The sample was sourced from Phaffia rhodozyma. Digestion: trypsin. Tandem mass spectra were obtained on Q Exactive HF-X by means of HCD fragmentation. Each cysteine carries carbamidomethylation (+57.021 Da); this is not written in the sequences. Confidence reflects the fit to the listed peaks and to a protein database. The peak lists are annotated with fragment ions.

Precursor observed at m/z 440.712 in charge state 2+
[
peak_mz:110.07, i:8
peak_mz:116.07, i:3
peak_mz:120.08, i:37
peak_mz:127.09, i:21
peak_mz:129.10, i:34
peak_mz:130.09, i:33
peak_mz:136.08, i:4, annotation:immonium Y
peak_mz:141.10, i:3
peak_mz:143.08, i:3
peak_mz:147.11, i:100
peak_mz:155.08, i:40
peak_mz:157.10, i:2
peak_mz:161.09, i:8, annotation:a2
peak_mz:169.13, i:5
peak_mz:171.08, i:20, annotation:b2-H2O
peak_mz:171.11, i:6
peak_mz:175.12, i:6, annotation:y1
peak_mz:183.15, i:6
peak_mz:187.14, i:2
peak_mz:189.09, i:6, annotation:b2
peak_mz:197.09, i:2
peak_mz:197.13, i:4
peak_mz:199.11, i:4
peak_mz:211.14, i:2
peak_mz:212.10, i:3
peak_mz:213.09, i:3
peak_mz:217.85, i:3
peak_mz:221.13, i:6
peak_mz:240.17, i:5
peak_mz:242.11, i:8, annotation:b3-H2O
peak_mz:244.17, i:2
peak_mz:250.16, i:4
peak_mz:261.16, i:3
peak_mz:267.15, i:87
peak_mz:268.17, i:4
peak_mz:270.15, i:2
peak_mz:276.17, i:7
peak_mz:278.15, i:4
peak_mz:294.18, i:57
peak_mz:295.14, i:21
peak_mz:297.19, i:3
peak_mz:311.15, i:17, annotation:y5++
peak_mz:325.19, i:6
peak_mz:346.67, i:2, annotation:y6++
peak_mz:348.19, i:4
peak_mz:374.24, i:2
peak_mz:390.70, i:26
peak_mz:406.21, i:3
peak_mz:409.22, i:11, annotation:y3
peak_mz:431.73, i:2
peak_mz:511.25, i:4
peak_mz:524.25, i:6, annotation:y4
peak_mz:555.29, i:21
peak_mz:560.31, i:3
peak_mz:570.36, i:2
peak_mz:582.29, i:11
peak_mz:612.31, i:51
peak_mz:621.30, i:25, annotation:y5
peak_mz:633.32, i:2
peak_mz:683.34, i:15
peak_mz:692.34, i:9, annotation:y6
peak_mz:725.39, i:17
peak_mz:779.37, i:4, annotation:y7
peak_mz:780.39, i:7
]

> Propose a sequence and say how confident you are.
* TSAPDYAR (0.99)

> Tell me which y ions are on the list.
y1, y3, y4, y5, y6 and y7.

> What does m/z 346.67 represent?
At m/z 346.67: y6++, corresponding to the last 6 residues (APDYAR), charge 2+.

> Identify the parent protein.
Magnesium-dependent phosphatase (A0A0F7SP69), residues 96 to 103.